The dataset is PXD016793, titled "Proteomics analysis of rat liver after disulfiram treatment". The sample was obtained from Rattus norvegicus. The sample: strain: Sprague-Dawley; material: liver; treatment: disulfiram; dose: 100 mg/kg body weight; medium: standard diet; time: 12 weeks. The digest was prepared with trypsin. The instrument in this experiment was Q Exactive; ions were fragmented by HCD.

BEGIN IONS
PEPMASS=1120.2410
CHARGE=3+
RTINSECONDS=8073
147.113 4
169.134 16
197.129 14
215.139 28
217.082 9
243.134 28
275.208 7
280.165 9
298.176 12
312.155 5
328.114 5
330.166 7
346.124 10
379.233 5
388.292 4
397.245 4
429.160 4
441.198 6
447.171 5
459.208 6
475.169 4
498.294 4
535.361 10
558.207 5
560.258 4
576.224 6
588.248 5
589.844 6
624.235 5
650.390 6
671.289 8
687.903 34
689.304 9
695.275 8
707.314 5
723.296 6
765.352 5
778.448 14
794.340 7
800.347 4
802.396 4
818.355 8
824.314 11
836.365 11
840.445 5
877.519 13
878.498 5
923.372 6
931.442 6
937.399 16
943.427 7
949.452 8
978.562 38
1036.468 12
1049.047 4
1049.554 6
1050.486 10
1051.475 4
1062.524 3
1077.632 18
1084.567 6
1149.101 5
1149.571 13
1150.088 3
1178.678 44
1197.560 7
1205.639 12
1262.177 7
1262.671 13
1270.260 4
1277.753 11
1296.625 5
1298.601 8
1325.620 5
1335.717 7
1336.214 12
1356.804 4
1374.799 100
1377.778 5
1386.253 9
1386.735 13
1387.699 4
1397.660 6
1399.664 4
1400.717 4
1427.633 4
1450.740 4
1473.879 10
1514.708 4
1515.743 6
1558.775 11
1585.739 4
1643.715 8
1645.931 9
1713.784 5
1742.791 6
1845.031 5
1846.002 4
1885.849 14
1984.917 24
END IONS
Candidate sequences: {"LESEETFILEAHDAQGDVPVTVTVQDFLKK": "99%"}
Modified residues: none
Chemical formula: C150H236N36O51
Calculated monoisotopic mass: 3357.6980 Da
Precursor mass error: +0.9 ppm
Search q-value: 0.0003
Source protein: Complement C3 (C3, P01026)
Order not fixed by the main ion series: L1-E2, G16-D17
Assigned peaks:
y1 147.113
int VP-CO 169.134
int VP 197.129
a2 215.139
int ES 217.082
b2 243.134
y2 275.208
int PVT-H2O 280.165
int PVT 298.176
b3-H2O 312.155
int ESE-H2O 328.114
b3 330.166
int ESE 346.124
y3 388.292
int VPVT 397.245
b4-H2O 441.198
int SEET 447.171
b4 459.208
int ESEE 475.169
int PVTVT 498.294
y4 535.361
a5 560.258
b5 588.248
y10 2+ 589.844
y5 650.390
b6-H2O 671.289
y12 2+ 687.903
b6 689.304
y6 778.448
b7-H2O 818.355
b7 836.365
y7 877.519
y16-H2O 2+ 878.498
b8-H2O 931.442
b17 2+ 943.427
b8 949.452
y8 978.562
y19 2+ 1049.047
y19 2+ 13C 1049.554
b9 1062.524
y9 1077.632
y20 2+ 1084.567
y21 2+ 1149.101
y10 1178.678
y22 2+ 1205.639
y23 2+ 1262.177
y23 2+ 13C 1262.671
y11 1277.753
y24 2+ 1335.717
y24 2+ 13C 1336.214
y12-H2O 1356.804
y12 1374.799
y25 2+ 1386.253
b12 1399.664
y26 2+ 1450.740
y13 1473.879
b13 1514.708
y28 2+ 1558.775
b14 1585.739
y15 1645.931
b15 1713.784
y17 1845.031
b17 1885.849
b18 1984.917